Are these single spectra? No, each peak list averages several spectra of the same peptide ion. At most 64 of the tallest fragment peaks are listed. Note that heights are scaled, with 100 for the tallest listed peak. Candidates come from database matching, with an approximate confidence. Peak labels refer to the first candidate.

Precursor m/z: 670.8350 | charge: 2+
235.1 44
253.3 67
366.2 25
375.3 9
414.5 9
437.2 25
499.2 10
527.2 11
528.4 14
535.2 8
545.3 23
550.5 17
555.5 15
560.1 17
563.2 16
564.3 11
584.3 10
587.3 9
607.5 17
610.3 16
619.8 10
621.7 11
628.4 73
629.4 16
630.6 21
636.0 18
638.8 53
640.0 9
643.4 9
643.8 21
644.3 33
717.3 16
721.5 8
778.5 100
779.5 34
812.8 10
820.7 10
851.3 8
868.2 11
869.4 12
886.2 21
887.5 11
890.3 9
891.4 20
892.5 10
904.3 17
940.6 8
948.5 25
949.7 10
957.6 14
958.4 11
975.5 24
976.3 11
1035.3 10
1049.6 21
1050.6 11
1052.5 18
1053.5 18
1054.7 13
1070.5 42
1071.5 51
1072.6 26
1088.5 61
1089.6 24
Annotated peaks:
253.3  y2
366.2  y3
437.2  y4
721.5  y7
778.5  y8
891.4  y9
948.5  y10
1049.6  y11
563.2  b6
975.5  b11
1088.5  b12
235.1  y2-H2O
545.3  b6-H2O
717.3  b8-NH3
1070.5  b12-H2O
1071.5  b12-NH3
535.2  a6
779.5  y8 M+1
892.5  y9 M+1
1050.6  y11 M+1
1072.6  b12-NH3 M+1
1089.6  b12 M+1
Top hit: M[Oxidation]GSTGIGNGIAIPH [99%]
Modified residues: oxidation on M1
Molecular formula: C56H93N17O19S
Calculated monoisotopic mass: 1339.6554 Da
Explained intensity: 51%
Bond coverage: 8 of 13
Organism: Escherichia coli
Order not fixed by the main ion series: M1-S3, N8-I10, P13-H14

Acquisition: Sample: Escherichia coli. Fragmentation mode: CID. Expect fragment mass errors of up to 0.5 m/z.